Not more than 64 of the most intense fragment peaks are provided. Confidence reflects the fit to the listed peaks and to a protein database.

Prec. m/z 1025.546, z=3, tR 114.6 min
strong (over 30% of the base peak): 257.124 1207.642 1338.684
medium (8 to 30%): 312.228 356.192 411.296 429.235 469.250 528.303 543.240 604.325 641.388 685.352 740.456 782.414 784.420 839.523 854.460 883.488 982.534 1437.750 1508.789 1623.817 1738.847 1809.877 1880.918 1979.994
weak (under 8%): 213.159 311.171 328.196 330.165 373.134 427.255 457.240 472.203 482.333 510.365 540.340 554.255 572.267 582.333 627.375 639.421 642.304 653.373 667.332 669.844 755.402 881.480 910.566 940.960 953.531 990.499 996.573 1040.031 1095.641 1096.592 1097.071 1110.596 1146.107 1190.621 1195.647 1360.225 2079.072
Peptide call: GAQVTDIVVLVVAADDAVMPQTVEAINHAK
Conf.: 99%
PTMs: none | Formula: C134H224N36O44S | Calculated mass: 3073.6118 Da | Intensity explained: 80% | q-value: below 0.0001 | Precursor neutral mass: 3073.616 Da | Order not shown by the fragments: G1-Q3, N27-K30
Fragment ions: [(213.159, "internal-IV"), (257.124, "b(3)"), (312.228, "internal-IVV"), (328.196, "a(4)"), (330.165, "internal-TDI"), (356.192, "b(4)"), (373.134, "internal-AADD"), (411.296, "internal-VVLV"), (427.255, "internal-DIVV"), (429.235, "internal-VTDI"), (457.240, "b(5)"), (469.250, "y(4)"), (554.255, "b(6)-H2O"), (572.267, "b(6)"), (582.333, "y(5)"), (604.325, "y(11)^2"), (653.373, "y(6)"), (669.844, "y(12)^2"), (685.352, "b(7)"), (782.414, "y(7)"), (784.420, "b(8)"), (881.480, "y(8)"), (883.488, "b(9)"), (940.960, "y(18)^2"), (982.534, "y(9)"), (990.499, "y(19)^2"), (996.573, "b(10)"), (1040.031, "y(20)^2"), (1095.641, "b(11)"), (1110.596, "y(10)"), (1146.107, "y(22)^2"), (1190.621, "y(11)-NH3"), (1195.647, "y(23)^2"), (1207.642, "y(11)"), (1338.684, "y(12)"), (1360.225, "y(26)^2"), (1437.750, "y(13)"), (1508.789, "y(14)"), (1623.817, "y(15)"), (1738.847, "y(16)"), (1809.877, "y(17)"), (1880.918, "y(18)"), (1979.994, "y(19)"), (2079.072, "y(20)")]

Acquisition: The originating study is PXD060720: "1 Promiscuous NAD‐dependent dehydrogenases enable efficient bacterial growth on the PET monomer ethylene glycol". The specimen is from Paracoccus denitrificans SD1. Experimental condition: material: cells. The digest was prepared with trypsin. Spectra were acquired by HCD fragmentation; the instrument was Orbitrap Exploris 480.